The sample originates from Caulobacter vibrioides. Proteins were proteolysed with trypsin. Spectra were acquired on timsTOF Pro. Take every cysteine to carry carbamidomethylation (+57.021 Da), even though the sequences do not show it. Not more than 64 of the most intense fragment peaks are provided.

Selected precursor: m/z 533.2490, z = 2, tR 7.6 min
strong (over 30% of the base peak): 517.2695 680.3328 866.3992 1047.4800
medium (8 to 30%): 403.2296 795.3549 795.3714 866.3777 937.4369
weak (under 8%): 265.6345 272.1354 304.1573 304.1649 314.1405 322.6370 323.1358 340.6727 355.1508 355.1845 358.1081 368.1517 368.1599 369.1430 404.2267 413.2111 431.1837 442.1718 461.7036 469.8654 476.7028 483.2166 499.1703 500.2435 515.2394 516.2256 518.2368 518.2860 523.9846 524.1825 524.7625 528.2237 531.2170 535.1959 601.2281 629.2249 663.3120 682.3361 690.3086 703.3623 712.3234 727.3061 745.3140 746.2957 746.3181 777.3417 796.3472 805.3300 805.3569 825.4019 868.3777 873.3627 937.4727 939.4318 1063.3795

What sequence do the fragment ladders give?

Neutral mass 1064.483 Da (precursor m/z 533.2490, 2+).

The y ladder begins at 19.018 (water plus a proton) and is read from the C-terminus:
y2 304.1649: +285.1471 = possibly E + R, or V + W (order not shown)
y3 403.2296: +99.0647 = V
y4 517.2695: +114.0399 = N
y5 680.3328: +163.0633 = Y
y6 795.3714: +115.0386 = D
y7 866.3992: +71.0278 = A
y8 937.4369: +71.0377 = A
Gap between the last y ion and the whole peptide (MH+): 128.05 = Q

So far the sequence reads QAADYNV<285.1471>, with masses in place of the unread parts.

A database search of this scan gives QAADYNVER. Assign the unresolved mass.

The gap of 285.1471 is ER, calculated 285.144.
Its calculated mass is 1064.489 Da, and the precursor gives 1064.483.

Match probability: 99%
Assignments: y2 304.16; y3 403.23; y4 517.27; y5 680.33; y5^2 340.67; y6 795.37; y7 866.40; y8 937.44; y4-NH3 500.24; y5-NH3 663.31; y6-H2O 777.34; b4-H2O 368.16; b4-NH3 369.14; b5-H2O 531.22; b7-NH3 745.31; b8-H2O 873.36